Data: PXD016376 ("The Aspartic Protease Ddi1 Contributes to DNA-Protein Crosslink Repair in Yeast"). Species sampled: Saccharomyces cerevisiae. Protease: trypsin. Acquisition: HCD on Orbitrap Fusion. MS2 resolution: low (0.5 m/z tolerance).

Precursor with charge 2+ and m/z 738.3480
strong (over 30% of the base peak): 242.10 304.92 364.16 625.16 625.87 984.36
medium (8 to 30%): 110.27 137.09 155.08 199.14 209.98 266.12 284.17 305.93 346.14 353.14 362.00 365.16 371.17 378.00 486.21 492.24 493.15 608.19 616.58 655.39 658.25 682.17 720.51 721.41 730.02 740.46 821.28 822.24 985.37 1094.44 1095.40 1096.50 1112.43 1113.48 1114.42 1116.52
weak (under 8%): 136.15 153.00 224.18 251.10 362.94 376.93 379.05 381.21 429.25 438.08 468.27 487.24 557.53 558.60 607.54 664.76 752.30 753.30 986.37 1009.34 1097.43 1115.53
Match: LLHQYYGDDESK(+8) (99%)
PTMs: a heavy SILAC label on K12
Calculated mass: 1474.6820 Da
Error: -0.4 ppm
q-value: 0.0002
Source protein: Fatty acid synthase subunit beta (FAS1, P07149)
Residues: 1085-1096
Species: Saccharomyces cerevisiae
Precursor neutral mass: 1474.681 Da
Annotation:
136.15 → imm Y
137.09 → y1-H2O
155.08 → y1
199.14 → a2
224.18 → y2-H2O
242.10 → y2
346.14 → b3-H2O
353.14 → y3-H2O
364.16 → b3
365.16 → b3 isotope
371.17 → y3
468.27 → y4-H2O
486.21 → y4
487.24 → y4 isotope
492.24 → b4
625.16 → y10^2
655.39 → b5
658.25 → y6
821.28 → y7
822.24 → y7 isotope
984.36 → y8
1094.44 → y9-H2O
1095.40 → y9-NH3
1096.50 → y9-NH3 isotope
1112.43 → y9